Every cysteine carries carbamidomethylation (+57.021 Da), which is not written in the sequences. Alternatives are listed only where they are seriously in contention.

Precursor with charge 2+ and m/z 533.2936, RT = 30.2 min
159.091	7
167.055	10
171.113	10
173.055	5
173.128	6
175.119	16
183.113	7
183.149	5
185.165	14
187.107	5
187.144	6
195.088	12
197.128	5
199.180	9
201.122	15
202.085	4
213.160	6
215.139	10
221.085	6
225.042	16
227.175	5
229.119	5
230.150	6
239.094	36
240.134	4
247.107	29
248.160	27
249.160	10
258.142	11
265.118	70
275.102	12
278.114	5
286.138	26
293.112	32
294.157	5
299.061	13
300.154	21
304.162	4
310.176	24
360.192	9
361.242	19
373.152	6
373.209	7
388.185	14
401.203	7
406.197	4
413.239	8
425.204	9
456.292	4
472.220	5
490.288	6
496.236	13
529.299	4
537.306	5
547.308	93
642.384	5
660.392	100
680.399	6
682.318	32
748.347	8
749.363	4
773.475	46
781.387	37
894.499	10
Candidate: EYILGELTK (confidence 0.99)
Mods: none | Precursor error: -2.6 ppm | Intensity explained: 53% | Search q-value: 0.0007 | Order not fixed by the main ion series: E1-Y2, T8-K9
Peak assignments: 171.113 -> internal LG, 187.144 -> internal LT-CO, 197.128 -> internal LT-H2O, 199.180 -> internal IL-CO, 215.139 -> internal LT, 227.175 -> internal IL, 230.150 -> y2-H2O, 248.160 -> y2, 265.118 -> a2, 275.102 -> b2-H2O, 293.112 -> b2, 300.154 -> internal LGE, 361.242 -> y3, 388.185 -> b3-H2O, 401.203 -> internal GELT, 406.197 -> b3, 413.239 -> internal ILGE, 490.288 -> y4, 529.299 -> y5-H2O, 547.308 -> y5, 642.384 -> y6-H2O, 660.392 -> y6, 773.475 -> y7

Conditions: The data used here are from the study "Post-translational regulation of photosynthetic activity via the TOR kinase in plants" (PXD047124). Source organism: Nicotiana benthamiana. Experimental condition: material: leaf; treatment: biotin labelling; time: 30 min; extract: streptavidin enrichment of biotinylated proteins. Digest: trypsin. The mass spectrometer used was Q Exactive, with HCD as the fragmentation method.